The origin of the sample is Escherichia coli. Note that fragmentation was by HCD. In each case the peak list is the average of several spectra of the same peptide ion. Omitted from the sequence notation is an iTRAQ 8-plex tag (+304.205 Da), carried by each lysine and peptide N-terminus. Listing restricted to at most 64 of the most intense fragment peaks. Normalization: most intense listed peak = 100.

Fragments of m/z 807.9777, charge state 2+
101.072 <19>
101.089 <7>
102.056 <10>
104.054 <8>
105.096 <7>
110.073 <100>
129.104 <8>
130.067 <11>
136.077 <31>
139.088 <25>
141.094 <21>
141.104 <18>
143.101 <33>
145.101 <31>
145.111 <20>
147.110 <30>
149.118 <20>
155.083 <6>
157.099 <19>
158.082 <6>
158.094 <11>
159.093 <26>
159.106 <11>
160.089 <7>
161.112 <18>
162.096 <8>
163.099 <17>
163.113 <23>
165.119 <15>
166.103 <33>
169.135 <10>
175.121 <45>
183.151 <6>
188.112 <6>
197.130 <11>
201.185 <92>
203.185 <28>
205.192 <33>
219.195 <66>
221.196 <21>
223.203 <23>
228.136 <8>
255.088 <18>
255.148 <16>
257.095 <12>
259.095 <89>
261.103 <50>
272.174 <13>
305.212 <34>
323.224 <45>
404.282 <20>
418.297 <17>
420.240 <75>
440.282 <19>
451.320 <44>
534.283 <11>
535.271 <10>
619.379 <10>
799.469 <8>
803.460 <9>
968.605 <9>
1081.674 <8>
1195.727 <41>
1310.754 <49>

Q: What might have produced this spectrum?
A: N[Deamidated]NLGVISLNLPR, very strong, 99%

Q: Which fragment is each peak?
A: 158.094 is y1-NH3, 175.121 is y1, 255.148 is y2-NH3, 272.174 is y2, 305.212 is cleaved tag, 420.240 is b1, 534.283 is b2, 619.379 is a3, 799.469 is prec-NH3 2+, 803.460 is b5, 968.605 is y9, 1081.674 is y10, 1195.727 is y11

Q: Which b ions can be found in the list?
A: b1, b2 and b5.